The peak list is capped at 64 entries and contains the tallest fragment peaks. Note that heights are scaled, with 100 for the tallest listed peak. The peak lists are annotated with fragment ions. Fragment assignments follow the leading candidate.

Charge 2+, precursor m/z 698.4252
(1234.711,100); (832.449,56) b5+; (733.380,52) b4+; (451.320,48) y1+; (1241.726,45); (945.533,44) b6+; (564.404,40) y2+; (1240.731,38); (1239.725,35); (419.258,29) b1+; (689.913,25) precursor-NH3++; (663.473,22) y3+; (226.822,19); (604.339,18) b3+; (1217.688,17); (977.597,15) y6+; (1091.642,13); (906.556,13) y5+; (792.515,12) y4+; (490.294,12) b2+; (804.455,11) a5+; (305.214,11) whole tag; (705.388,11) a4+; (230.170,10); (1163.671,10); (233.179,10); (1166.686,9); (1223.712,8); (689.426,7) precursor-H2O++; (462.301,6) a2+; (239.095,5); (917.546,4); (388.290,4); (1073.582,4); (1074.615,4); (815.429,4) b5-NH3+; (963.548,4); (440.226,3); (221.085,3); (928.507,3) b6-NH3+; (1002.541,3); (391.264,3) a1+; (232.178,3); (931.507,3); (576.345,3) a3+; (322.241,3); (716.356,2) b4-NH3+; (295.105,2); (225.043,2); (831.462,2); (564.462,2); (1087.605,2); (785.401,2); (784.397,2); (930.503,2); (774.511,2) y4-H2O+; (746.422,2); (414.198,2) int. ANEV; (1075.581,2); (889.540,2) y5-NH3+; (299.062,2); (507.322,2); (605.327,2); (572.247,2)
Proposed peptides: {"[+304.2071]-NANEVLK[+304.2071]": "secure"}
Elemental formula: C49[13C]14H108N12[15N]4O18 | Calculated mass: 1394.8379 Da | Precursor error: -1.4 ppm | Intensity explained: 54% | Bonds covered: 6 of 6 | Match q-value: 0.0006 | Protein match: NADH dehydrogenase I chain G (nuoG, Q6MIR8) | Protein positions: 274-280 | Neutral mass: 1394.836 Da

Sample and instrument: The biological material was derived from Bdellovibrio bacteriovorus HD100. Conditions of this sample: strain: HD100 and K-12 MG1655; material: cell pellet; genotype: wild type; medium: Ca/HEPES buffer. The digestion used trypsin. The mass spectrometer was Orbitrap Fusion Lumos.